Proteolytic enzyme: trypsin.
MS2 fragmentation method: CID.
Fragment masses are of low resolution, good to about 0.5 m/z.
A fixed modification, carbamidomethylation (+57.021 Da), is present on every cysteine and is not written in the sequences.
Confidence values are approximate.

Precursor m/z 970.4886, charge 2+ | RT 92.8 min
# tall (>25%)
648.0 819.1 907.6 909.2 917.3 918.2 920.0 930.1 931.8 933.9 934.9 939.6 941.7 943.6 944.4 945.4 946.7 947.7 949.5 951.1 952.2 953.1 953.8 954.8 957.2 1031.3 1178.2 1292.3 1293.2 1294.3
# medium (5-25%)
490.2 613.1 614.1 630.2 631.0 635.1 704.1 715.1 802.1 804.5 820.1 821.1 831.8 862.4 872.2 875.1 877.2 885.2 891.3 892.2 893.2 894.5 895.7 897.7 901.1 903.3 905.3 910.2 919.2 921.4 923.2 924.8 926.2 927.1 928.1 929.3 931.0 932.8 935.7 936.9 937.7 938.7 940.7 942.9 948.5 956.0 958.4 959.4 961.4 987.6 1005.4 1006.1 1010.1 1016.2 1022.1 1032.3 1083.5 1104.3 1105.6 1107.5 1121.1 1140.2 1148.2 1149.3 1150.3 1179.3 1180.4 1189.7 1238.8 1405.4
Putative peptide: DGFTNINFLVDDVLETK
Probability: 0.99
Mods: none | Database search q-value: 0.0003 | Order not shown by the fragments: D1-N5, N7-F8, D12-V13, L14-K17
Assigned peaks:
mz,ion
490.2,y4
704.1,y6 +DV
819.1,y7 +D
918.2,y8 +V
1031.3,y9 +L
1292.3,y11 +NF
1405.4,y12 +I
648.0,b6
909.2,b8 +NF
631.0,b6-NH3
961.4,p-H2O++
820.1,y7 13C
910.2,b8 13C
919.2,y8 13C
1032.3,y9 13C
1293.2,y11 13C